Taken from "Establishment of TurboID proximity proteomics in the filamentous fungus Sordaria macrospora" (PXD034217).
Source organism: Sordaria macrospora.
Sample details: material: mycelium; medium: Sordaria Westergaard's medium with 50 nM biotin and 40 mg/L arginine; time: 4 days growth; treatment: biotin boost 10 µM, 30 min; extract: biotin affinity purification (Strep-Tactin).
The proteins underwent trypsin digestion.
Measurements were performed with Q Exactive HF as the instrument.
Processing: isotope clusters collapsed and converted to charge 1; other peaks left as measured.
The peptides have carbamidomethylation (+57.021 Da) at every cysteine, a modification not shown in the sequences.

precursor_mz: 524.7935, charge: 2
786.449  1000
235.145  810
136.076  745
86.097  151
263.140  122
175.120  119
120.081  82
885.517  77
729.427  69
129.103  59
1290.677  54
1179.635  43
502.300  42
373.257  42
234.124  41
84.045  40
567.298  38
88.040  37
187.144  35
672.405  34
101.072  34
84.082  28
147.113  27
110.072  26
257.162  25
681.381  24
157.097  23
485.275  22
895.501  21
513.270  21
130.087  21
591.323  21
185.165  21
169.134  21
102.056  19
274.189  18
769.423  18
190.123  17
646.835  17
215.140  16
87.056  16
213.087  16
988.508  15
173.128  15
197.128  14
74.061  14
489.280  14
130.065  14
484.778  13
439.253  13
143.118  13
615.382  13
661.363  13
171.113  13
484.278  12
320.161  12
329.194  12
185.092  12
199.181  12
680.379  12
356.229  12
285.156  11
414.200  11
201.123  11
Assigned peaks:
786.45: y8
235.15: a2
136.08: immonium Y
86.10: immonium L/I
263.14: b2
175.12: y1
885.52: y9
729.43: y7
129.10: internal VG-28
502.30: y4
373.26: y3
84.05: immonium E-18
672.41: y6
257.16: y2-17
157.10: internal VG
485.28: y4-17
102.06: immonium E
274.19: y2
769.42: y8-17
143.12: internal GL-28
615.38: y5
171.11: internal GL
320.16: b3
356.23: y3-17
285.16: internal GGGL
First choice: YVGGGLEVVR
Chance of being right: 99%
PTMs: none | Elemental formula: C47H77N13O14 | Calculated mass: 1047.5713 Da | Precursor mass error: +1.1 ppm | Matched intensity: 80% | Residues whose order the peaks leave open: none